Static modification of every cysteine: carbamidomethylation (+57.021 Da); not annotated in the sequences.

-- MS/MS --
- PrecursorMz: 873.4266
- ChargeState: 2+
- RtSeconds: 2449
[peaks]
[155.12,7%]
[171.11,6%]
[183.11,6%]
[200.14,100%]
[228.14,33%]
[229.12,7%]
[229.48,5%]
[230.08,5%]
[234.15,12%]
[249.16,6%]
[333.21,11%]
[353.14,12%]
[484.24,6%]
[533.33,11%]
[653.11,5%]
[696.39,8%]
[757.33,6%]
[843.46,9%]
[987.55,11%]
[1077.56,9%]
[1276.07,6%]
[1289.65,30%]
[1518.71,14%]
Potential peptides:
1) NINDPDSFFYSLVSK	near certain, 99%
Calculated monoisotopic mass: 1744.8308 Da; Precursor mass error: +4.5 ppm; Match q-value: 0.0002; Neutral mass: 1744.839 Da; Order taken from the database: N1-I2, N3-D4, P5-D6, S7-F8, S11-L12, S14-K15
Marked peaks: 200.14 -> a2+, 228.14 -> b2+, 1289.65 -> y11+, 1518.71 -> y13+, 234.15 -> y2+, 533.33 -> y5+, 333.21 -> y3+, 1077.56 -> y9+, 843.46 -> y7+, 696.39 -> y6+, 230.08 -> internal ND

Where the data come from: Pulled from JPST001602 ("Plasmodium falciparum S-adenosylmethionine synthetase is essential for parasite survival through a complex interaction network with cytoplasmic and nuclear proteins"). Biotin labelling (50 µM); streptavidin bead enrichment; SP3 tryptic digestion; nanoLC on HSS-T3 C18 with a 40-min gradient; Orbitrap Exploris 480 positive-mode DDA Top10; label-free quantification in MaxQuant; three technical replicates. Conditions of this sample: organism: Plasmodium falciparum; strain: NF54; extract: streptavidin pull-down of biotinylated proteins; method: nanoLC-MS/MS Orbitrap Exploris 480 DDA positive mode. The sample was digested using trypsin. Dissociation method: HCD.